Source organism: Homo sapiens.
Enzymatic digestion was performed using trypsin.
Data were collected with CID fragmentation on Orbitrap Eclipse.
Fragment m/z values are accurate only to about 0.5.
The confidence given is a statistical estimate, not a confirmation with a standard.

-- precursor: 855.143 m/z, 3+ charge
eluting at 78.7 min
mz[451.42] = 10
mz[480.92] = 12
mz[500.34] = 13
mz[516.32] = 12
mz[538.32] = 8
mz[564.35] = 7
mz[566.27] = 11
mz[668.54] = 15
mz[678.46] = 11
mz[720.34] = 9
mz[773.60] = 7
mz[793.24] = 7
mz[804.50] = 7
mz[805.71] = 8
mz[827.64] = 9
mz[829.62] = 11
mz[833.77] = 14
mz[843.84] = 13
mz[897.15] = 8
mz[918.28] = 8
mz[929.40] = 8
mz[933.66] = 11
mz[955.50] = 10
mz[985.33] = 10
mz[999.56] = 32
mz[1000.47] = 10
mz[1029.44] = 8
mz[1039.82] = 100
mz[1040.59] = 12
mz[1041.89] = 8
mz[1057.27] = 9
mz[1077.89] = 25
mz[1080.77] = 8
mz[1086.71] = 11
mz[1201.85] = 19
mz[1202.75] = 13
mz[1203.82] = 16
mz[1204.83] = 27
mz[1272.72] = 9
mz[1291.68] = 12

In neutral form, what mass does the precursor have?
The value is 2562.407 Da, the product of (m/z − 1.00728) and 3.

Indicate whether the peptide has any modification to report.
Yes. Modification list: a TMTpro tag on the N-terminus and a TMTpro tag on K17.

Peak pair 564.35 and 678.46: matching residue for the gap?
The match is asparagine (N): gap 114.11, residue mass 114.04.

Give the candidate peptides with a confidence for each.
(+304.21)-NFPTITALEWSPSHNLK(+304.21)
Match confidence: almost certain

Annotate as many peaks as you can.
y6 at 999.56, y12^2 at 843.84, y6^2 at 500.34, b9 at 1291.68, b2 at 566.27, y3 at 678.46, y7 at 1086.71, y1 at 451.42, b16^2 at 1057.27, y8 at 1272.72, a2 at 538.32, y11^2 at 793.24, y2 at 564.35

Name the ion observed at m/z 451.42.
m/z 451.42 = y1; the last residue (K), charge 1+.

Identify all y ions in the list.
y1, y2, y3, y6, y7, y8, y11 and y12.

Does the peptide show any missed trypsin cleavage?
None.